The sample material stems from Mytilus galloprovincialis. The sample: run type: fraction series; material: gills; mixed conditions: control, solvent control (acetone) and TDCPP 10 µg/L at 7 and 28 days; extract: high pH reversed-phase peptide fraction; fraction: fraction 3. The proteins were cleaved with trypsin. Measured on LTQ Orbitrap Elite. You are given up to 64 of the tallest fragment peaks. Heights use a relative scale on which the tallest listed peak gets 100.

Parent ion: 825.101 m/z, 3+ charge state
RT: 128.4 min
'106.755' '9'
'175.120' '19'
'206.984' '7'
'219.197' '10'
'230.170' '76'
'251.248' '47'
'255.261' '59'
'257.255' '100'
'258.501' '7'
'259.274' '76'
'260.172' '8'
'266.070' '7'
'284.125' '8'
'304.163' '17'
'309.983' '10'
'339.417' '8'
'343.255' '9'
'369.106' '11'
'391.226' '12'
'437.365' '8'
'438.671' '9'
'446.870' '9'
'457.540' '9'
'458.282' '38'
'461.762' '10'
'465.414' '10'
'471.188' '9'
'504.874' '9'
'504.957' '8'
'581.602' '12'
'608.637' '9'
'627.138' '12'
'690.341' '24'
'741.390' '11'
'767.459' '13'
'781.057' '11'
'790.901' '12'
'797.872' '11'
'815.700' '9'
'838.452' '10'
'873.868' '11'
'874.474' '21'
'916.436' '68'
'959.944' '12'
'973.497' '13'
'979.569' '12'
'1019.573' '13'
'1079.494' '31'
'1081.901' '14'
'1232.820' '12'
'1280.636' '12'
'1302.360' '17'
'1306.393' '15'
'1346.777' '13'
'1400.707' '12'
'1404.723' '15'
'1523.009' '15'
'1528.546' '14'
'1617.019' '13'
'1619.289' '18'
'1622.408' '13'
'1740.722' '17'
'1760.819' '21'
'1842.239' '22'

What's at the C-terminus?
Arginine (R)

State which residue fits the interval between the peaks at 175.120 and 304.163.
A difference of 129.043 is observed; it matches glutamate (E), residue mass 129.043.

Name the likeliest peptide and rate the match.
(+229.16)-LDVTSEYK(+229.16)YPEGSLEER
P(correct): 99%
Runners-up: n/a

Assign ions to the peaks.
{"175.120": "y1", "230.170": "tag ion", "304.163": "y2", "343.255": "b1", "458.282": "b2", "690.341": "y6", "874.474": "b6", "916.436": "y8", "1079.494": "y9"}

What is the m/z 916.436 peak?
m/z 916.436: y8, the last 8 residues (PEGSLEER), charge 1+.